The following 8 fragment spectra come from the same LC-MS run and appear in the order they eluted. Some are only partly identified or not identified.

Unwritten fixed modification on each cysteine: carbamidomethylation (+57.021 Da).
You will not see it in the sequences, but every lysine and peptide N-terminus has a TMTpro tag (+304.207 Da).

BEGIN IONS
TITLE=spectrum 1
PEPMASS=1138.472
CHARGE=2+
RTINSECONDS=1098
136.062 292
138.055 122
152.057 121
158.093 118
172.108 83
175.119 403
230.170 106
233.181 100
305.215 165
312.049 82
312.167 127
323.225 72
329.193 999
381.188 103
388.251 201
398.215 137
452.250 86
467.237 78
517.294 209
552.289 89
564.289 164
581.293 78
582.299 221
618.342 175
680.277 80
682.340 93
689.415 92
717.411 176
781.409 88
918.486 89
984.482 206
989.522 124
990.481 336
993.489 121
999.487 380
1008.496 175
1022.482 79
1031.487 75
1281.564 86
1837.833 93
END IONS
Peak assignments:
175.119: y1
329.193: y3
680.277: y6
452.250: b1
581.293: b2
682.340: b3
781.409: b4
158.093: y1-NH3
312.167: y3-NH3
398.215: y4-H3PO4
582.299: y6-H3PO4
517.294: b2-CH4SO
618.342: b3-CH4SO
717.411: b4-CH4SO
305.215: intact tag
Peptide call: M(ox)ETVS(ph)NASSSSNPSS(ph)PGR as its M+1 isotope
Reliability: speculative
Could also be: M(ox)ETVSNAS(ph)SSSNPSS(ph)PGR as its M+1 isotope - speculative; M(ox)ETVSNASS(ph)SSNPSS(ph)PGR as its M+1 isotope - speculative; M(ox)ETVSNASSS(ph)SNPSS(ph)PGR as its M+1 isotope - speculative

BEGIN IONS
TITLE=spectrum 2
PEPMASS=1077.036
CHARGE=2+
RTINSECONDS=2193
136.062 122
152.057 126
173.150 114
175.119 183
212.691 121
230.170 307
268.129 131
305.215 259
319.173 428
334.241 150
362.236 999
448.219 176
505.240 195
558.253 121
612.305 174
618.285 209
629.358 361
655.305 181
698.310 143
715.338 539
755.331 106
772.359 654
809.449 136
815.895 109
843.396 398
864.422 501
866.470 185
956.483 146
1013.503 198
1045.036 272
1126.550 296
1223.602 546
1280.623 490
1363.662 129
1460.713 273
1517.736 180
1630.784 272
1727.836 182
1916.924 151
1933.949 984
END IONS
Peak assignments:
175.119: y1
319.173: y3
448.219: y4
505.240: y5
618.285: y6
715.338: y7
772.359: y8
843.396: y9
956.483: y10
1013.503: y11
1126.550: y12
1223.602: y13
612.305: y13 2+
1280.623: y14
362.236: b1
629.358: b4
698.310: y7-NH3
755.331: y8-NH3
1363.662: y15-CH4SO
1460.713: y16-CH4SO
1517.736: y17-CH4SO
1630.784: y18-CH4SO
1727.836: y19-CH4SO
809.449: b6-CH4SO
866.470: b7-CH4SO
334.241: a1
1045.036: prec-CH4SO 2+
268.129: PP(ox)G internal
305.215: intact tag
Peptide call: GPP(ox)GPM(ox)GPP(ox)GLAGPP(ox)GESGR
Reliability: tentative
Could also be: GPP(ox)GP(ox)MGPP(ox)GLAGPP(ox)GESGR - speculative

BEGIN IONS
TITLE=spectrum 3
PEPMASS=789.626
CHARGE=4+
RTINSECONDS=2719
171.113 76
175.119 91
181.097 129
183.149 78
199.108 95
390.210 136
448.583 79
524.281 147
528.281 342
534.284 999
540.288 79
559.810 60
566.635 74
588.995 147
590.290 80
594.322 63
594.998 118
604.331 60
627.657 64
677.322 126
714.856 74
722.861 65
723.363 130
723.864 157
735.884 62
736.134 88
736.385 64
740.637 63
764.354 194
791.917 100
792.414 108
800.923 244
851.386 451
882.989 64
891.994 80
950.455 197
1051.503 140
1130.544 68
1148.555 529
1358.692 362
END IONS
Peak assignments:
175.119: y1
390.210: y3
590.290: y5
677.322: y6
764.354: y7
851.386: y8
950.455: y9
1051.503: y10
1148.555: y11
1358.692: y13
559.810: b7 2+
1130.544: y11-H2O
594.322: b8-H3PO4 2+
Peptide call: LREQGTES(ph)RSST(ph)PLPTVSSSAENTR as its M+1 isotope
Reliability: speculative
Could also be: LREQGTESRS(ph)ST(ph)PLPTVSSSAENTR as its M+1 isotope - speculative; LREQGTES(ph)RSS(ph)TPLPTVSSSAENTR as its M+1 isotope - speculative; LREQGTESRSS(ph)T(ph)PLPTVSSSAENTR as its M+1 isotope - speculative

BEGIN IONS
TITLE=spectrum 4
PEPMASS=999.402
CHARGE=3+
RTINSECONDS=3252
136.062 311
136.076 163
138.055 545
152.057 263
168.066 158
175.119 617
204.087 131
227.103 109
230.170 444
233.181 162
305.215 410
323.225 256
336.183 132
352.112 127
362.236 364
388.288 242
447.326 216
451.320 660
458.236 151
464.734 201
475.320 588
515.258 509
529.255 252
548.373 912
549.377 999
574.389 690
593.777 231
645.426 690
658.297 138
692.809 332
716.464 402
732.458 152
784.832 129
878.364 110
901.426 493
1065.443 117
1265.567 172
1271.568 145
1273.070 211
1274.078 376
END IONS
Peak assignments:
175.119: y1
458.236: y4
515.258: y5
336.183: y6 2+
464.734: y8 2+
529.255: y9 2+
593.777: y10 2+
658.297: y11 2+
362.236: b1
475.320: b2
574.389: b3
645.426: b4
716.464: b5
692.809: y12-H3PO4 2+
447.326: a2
227.103: PE internal
136.076: imm(Y)
305.215: intact tag
Peptide call: GLVAAYS(ph)GES(ph)DS(ph)EEEQERGGPER
Reliability: tentative
Could also be: GLVAAY(ph)S(ph)GESDS(ph)EEEQERGGPER - speculative; GLVAAY(ph)SGES(ph)DS(ph)EEEQERGGPER - speculative

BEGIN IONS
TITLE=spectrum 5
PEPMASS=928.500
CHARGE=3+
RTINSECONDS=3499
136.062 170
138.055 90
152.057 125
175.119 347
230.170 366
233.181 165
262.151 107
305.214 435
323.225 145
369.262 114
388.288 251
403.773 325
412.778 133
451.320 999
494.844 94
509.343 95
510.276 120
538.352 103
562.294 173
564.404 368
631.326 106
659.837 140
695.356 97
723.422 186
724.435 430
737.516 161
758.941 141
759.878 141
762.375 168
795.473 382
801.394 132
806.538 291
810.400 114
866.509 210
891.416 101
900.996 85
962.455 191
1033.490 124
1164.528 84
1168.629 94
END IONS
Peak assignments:
451.320: y1
564.404: y2
724.435: y3
795.473: y4
866.509: y5
1168.629: y8
737.516: b1
369.262: b1 2+
806.538: b2-H3PO4
403.773: b2-H3PO4 2+
723.422: b11-H3PO4 2+
758.941: b12-H3PO4 2+
305.214: intact tag
Peptide call: KS(ph)PLGGGGGSGASSQAACLK as its M+1 isotope
Reliability: fair
Could also be: KSPLGGGGGS(ph)GASSQAACLK as its M+1 isotope - speculative

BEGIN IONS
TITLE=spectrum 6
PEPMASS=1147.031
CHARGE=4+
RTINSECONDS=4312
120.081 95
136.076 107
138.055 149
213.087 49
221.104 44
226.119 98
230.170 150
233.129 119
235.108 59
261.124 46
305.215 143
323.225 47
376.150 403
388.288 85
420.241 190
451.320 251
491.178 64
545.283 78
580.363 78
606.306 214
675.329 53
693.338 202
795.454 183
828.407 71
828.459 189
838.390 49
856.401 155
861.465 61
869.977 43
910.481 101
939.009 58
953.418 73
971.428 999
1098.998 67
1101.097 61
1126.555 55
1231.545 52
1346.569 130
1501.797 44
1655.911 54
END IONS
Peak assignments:
451.320: y1
580.363: y2
795.454: y4
910.481: y5
1126.555: y7
1655.911: y9
828.459: y9 2+
420.241: b1
606.306: b3
693.338: b4
856.401: b5
971.428: b6
1231.545: b8
1346.569: b9
869.977: y10-H3PO4 2+
675.329: b4-H2O
838.390: b5-H2O
953.418: b6-H2O
828.407: a5
213.087: DP internal
226.119: PQ internal
233.129: PY-CO internal
235.108: FS internal
261.124: PY internal
376.150: YDP internal
491.178: DPYD internal
861.465: PKTDD internal
120.081: imm(F)
136.076: imm(Y)
305.215: intact tag
Peptide call: DGESYDPYDFSEAETQM(ox)PQVHT(ph)PKTDDSQEK as its M+2 isotope
Reliability: fair
Could also be: DGESYDPYDFSEAETQMP(ox)QVHT(ph)PKTDDSQEK as its M+2 isotope - speculative

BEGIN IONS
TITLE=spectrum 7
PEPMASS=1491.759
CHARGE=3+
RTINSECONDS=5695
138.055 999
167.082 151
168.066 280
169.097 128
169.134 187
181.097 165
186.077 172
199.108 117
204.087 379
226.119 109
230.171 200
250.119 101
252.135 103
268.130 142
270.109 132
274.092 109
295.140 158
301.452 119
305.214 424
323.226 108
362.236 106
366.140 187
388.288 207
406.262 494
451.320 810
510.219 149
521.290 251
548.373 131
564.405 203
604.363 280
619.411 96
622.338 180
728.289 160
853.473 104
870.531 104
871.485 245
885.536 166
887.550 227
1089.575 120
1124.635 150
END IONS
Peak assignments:
451.320: y1
564.405: y2
1124.635: y15 2+
406.262: b1
604.363: b3
871.485: b6-H3PO4
270.109: PGD internal
510.219: PPAED internal
305.214: intact tag
Peptide call: TPTPST(ph)PGDTQPNT(ph)PAPVPPAEDGIKIEENSLK as its M+2 isotope
Reliability: speculative
Could also be: TPTPS(ph)TPGDTQPNT(ph)PAPVPPAEDGIKIEENSLK as its M+2 isotope - speculative; TPTPST(ph)PGDT(ph)QPNTPAPVPPAEDGIKIEENSLK as its M+2 isotope - speculative

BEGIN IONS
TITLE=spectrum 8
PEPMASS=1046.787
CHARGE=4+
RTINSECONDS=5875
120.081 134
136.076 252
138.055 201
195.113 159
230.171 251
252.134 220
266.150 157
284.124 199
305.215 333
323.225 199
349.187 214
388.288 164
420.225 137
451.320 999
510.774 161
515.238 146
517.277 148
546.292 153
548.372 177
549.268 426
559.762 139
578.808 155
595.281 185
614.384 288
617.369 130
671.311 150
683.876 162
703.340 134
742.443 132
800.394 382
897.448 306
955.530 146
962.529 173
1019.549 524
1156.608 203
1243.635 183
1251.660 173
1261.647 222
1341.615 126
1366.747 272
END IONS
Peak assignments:
451.320: y1
614.384: y2
742.443: y3
962.529: y5
1019.549: y6
1156.608: y7
578.808: y7 2+
1366.747: y9
683.876: y9 2+
955.530: y14 2+
559.762: b8 2+
595.281: b9 2+
617.369: b3-H2O
515.238: b7-H2O 2+
510.774: b8-H3PO4 2+
546.292: b9-H3PO4 2+
195.113: PP internal
252.134: PPG internal
266.150: PPA internal
284.124: PAD internal
349.187: PPPG internal
420.225: PGPPA internal
517.277: PPGPPA internal
549.268: PPAPAD internal
136.076: imm(Y)
305.215: intact tag
Peptide call: RSSSSS(ph)AAASTPPPGPPAPADPLGYLPLHGGYQYK as its M+1 isotope
Reliability: speculative
Could also be: RSS(ph)SSSAAASTPPPGPPAPADPLGYLPLHGGYQYK as its M+1 isotope - speculative; RSSSS(ph)SAAASTPPPGPPAPADPLGYLPLHGGYQYK as its M+1 isotope - speculative; RS(ph)SSSSAAASTPPPGPPAPADPLGYLPLHGGYQYK as its M+1 isotope - speculative

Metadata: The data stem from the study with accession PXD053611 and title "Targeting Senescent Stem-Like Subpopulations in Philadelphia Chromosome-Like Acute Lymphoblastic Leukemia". Organism of origin: Mus musculus. The study looks for mechanisms of therapeutic escape in CRLF2-rearranged Ph-like acute lymphoblastic leukemia patient-derived xenografts treated in vivo with the JAK inhibitor ruxolitinib. Leukemia cells harvested at five treatment timepoints from two xenograft models were combined in one TMT16 phosphoproteomics pool. The pool was fractionated, and each run is one fraction. The sample: run type: fraction series; material: leukemia cells from xenograft; health: CRLF2-rearranged Ph-like B-cell acute lymphoblastic leukemia; treatment: ruxolitinib in vivo; extract: TiO2 phosphopeptide enrichment; mixed channels: ruxolitinib 0, 3, 7, 28, 56 days in two xenograft models; fraction: 12. Protease: trypsin. Precursors were fragmented using HCD; instrument: Q Exactive HF.